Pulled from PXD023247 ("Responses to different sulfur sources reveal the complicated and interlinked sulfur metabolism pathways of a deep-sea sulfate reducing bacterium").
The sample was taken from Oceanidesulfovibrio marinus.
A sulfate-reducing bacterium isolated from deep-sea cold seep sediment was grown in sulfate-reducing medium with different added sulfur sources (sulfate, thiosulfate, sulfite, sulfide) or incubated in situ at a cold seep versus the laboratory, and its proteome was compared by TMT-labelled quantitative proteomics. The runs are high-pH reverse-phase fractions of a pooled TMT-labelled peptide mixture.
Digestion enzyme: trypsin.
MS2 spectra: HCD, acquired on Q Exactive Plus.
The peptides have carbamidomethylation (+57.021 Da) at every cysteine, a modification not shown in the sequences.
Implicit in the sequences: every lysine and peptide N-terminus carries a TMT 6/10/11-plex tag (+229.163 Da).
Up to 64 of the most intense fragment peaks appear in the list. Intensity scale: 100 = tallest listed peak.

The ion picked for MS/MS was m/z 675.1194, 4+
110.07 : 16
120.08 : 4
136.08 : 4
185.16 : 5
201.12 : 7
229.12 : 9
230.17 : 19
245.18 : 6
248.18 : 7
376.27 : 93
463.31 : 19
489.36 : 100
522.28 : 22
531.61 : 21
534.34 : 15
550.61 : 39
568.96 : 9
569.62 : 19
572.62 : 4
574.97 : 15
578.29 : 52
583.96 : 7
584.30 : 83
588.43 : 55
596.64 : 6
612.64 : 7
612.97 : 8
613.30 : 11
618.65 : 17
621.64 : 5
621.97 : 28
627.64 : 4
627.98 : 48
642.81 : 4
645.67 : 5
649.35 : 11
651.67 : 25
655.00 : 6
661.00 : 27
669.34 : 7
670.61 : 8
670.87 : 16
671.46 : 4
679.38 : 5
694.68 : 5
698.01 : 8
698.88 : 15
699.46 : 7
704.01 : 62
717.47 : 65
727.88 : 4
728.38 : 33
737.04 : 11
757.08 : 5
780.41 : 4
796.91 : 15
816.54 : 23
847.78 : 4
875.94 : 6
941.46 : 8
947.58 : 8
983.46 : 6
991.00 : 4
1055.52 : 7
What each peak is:
  376.27 y1 +K
  489.36 y2 +I
  245.18 y2(2+)
  588.43 y3 +V
  717.47 y4 +E
  816.54 y5 +V
  947.58 y6 +M
  780.41 y16(3+)
  522.28 b2 +EY
  669.34 b3 +F
  983.46 b6 +AQD
  670.87 b7(2+) +K
  728.38 b8(2+) +D
  796.91 b9(2+) +H
  531.61 b9(3+)
  550.61 b10(3+) +G
  875.94 b11(2+) +T
  584.30 b11(3+)
  941.46 b12(2+) +M
  627.98 b12(3+)
  991.00 b13(2+) +V
  661.00 b13(3+)
  1055.52 b14(2+) +E
  704.01 b14(3+)
  737.04 b15(3+) +V
  699.46 y4-18
  670.61 p-18(4+)
  201.12 int. VE-28
  229.12 int. VE
  110.07 immonium H
  120.08 immonium F
  136.08 immonium Y
  230.17 tag ion
Ranking:
  EYFAQDKDHGTMVEVIK - secure, 99%
Mods: only the fixed ones
Elemental formula: C113[13C]12H196N25[15N]3O35S
Mass error: +1.2 ppm
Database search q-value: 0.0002
Order not fixed by the main ion series: A4-D6